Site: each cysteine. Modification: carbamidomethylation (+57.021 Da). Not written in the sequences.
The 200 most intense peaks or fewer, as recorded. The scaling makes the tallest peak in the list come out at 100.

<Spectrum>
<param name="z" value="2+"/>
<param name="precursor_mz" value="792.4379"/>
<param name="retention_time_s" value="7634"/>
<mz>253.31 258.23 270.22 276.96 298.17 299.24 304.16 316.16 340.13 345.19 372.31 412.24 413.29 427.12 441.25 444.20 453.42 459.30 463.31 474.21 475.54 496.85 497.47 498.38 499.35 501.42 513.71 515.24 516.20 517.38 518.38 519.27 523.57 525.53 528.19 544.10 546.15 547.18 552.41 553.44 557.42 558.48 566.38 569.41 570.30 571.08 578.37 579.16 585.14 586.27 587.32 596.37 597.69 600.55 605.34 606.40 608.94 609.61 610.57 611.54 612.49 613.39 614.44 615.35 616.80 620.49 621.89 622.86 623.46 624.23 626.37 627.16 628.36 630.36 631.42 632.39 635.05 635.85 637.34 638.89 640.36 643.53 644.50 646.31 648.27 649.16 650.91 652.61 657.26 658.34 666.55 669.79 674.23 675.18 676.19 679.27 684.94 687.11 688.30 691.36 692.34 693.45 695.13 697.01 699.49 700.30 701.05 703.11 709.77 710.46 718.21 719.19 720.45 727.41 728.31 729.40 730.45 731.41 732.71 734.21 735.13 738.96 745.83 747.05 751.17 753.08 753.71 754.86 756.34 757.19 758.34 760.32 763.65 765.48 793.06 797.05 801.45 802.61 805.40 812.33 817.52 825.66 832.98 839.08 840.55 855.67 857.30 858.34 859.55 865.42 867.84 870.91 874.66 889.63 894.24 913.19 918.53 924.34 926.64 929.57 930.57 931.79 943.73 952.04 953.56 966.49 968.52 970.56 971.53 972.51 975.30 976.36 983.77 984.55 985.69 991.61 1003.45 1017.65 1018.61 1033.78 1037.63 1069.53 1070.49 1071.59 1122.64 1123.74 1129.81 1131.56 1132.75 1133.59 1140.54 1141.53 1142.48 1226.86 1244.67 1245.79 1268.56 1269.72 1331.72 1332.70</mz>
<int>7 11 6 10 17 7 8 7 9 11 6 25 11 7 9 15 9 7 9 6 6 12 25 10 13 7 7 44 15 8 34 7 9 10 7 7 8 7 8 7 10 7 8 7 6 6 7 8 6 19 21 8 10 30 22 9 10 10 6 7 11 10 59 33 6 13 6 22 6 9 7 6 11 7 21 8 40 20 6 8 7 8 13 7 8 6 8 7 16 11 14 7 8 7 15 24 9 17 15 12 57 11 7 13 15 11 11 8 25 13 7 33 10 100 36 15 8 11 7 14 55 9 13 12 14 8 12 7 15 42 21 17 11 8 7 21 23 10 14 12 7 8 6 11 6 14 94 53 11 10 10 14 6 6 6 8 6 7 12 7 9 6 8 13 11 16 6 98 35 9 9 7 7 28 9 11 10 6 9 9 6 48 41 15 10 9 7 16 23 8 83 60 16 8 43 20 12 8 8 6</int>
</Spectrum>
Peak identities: 340.13 y3 +SSF | 857.30 y7 | 970.56 y8 +I | 1069.53 y9 +V | 1140.54 y10 +A | 635.05 y11 2+ +K | 735.13 y13 2+ +SL | 316.16 b3 +DSL | 444.20 b4 +K | 515.24 b5 +A | 614.44 b6 +V | 727.41 b7 +I | 984.55 b9 +KE | 1131.56 b10 +F | 1244.67 b11 +L | 1331.72 b12 +S | 298.17 b3-H2O | 427.12 b4-NH3 | 596.37 b6-H2O | 966.49 b9-H2O | 516.20 b5 M+1 | 728.31 b7 M+1 | 858.34 y7 M+1 | 971.53 y8 M+1 | 985.69 b9 M+1 | 1070.49 y9 M+1 | 1141.53 y10 M+1 | 1245.79 b11 M+1 | 1332.70 b12 M+1
Candidates: {"DSLKAVIKEFLSSF": 0.99}
Modifications: none
Chemical formula: C74H118N16O22
Calculated mass: 1582.8607 Da
Precursor error: +0.4 ppm
Matched intensity: 36%
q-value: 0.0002
Species: Schizosaccharomyces pombe
Neutral mass: 1582.861 Da
Residues whose order the peaks leave open: S2-L3, K8-E9, S13-F14

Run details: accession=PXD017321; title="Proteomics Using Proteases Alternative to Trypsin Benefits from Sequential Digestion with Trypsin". The sample was obtained from Schizosaccharomyces pombe OY26. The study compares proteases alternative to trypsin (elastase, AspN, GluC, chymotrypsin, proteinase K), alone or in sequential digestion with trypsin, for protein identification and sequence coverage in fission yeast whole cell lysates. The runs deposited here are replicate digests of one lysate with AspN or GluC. Sample details: strain: oy26; material: whole cell lysate; extract: in-gel digest with AspN. Proteins were subjected to digestion with Asp-N. Run on LTQ Orbitrap Elite, fragmented with CID. Fragment m/z values are accurate only to about 0.5.